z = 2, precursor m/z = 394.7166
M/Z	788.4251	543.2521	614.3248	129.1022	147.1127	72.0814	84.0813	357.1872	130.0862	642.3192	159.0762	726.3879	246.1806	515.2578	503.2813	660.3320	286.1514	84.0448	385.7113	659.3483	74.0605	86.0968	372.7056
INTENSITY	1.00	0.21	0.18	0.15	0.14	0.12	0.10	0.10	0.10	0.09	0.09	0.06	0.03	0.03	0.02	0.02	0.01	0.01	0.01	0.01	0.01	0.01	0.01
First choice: KNNLDGK (prob. 0.55); or KGAQDAAK (prob. 0.05)
More than one sequence is compatible with the scan.
Identified fragments, assuming the first: 147.1127 (y1) | 660.3320 (y6) | 357.1872 (b3) | 642.3192 (b6) | 129.1022 (y1-H2O) | 130.0862 (y1-NH3) | 614.3248 (a6) | 385.7113 (precursor-H2O++) | 788.4251 (precursor) | 84.0813 (immonium K-NH3) | 86.0968 (immonium L/I)

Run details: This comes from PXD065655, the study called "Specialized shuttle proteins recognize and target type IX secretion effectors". Sample source (organism): Flavobacterium johnsoniae. Conditions of this sample: strain: CJ1827 (streptomycin-resistant derivative of ATCC 17061); material: cell lysate; medium: Casitone Yeast Extract (CYE); extract: anti-GFP co-immunoprecipitation after DSSO cross-linking. Protease used: trypsin. The spectra were recorded on Q Exactive Plus. Note that fragments of known charge are reported as if singly charged.